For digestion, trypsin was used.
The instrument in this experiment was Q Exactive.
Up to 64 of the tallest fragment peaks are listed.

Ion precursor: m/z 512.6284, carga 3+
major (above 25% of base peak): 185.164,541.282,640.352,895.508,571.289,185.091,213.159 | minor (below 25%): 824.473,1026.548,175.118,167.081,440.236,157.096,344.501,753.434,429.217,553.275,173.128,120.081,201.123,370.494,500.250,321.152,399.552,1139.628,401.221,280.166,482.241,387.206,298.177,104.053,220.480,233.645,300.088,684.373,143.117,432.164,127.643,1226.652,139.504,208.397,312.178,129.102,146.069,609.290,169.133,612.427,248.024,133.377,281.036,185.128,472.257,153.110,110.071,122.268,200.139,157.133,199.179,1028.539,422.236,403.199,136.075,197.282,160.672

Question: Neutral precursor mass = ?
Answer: From (m/z − 1.00728) × 3 we get 1534.863 Da.

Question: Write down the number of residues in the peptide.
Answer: The peptide is 14 residues long.

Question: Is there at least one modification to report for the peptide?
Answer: No reportable modification.

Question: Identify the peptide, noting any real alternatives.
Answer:
- VLPSLMAAIVTQHR [almost certain]

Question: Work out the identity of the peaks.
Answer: 104.053 -> immonium M, 110.071 -> immonium H, 157.096 -> PS-CO internal, 157.133 -> AI-CO internal, 167.081 -> PS-H2O internal, 173.128 -> SL-CO internal, 175.118 -> y1, 185.091 -> PS internal, 185.128 -> AI internal, 185.164 -> a2, 201.123 -> SL internal, 213.159 -> b2, 280.166 -> LPS-H2O internal, 298.177 -> LPS internal, 312.178 -> y2, 387.206 -> LMAA internal, 403.199 -> SLMA internal, 429.217 -> PSLM internal, 440.236 -> y3, 500.250 -> PSLMA internal, 541.282 -> y4, 571.289 -> PSLMAA internal, 640.352 -> y5, 753.434 -> y6, 824.473 -> y7, 895.508 -> y8, 1026.548 -> y9, 1139.628 -> y10, 1226.652 -> y11

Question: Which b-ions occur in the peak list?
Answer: b2.

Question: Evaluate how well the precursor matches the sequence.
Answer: Against the calculated m/z of 512.6291, the error is -1.3 ppm.